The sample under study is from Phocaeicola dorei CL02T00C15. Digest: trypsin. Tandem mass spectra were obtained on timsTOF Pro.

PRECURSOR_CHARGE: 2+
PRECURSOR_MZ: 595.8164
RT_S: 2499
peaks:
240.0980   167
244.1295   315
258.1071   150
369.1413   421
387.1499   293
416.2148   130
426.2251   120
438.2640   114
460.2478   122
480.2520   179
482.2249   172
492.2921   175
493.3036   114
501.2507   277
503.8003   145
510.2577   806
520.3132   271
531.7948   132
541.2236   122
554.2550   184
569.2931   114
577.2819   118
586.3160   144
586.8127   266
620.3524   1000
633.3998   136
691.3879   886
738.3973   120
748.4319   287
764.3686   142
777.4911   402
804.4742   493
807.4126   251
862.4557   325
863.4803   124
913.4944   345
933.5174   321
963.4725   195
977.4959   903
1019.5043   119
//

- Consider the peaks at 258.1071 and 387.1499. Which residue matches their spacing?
  Gap of 129.0428 observed, consistent with residue mass 129.0426 for glutamate (E).

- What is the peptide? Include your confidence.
  EQELAGAFGIR - 99%

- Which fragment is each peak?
  620.35,y6
691.39,y7
804.47,y8
369.14,b3-H2O
933.52,y9
387.15,b3
586.81,p-H2O++
492.29,y4
482.22,b4-H2O
240.10,b2-H2O
258.11,b2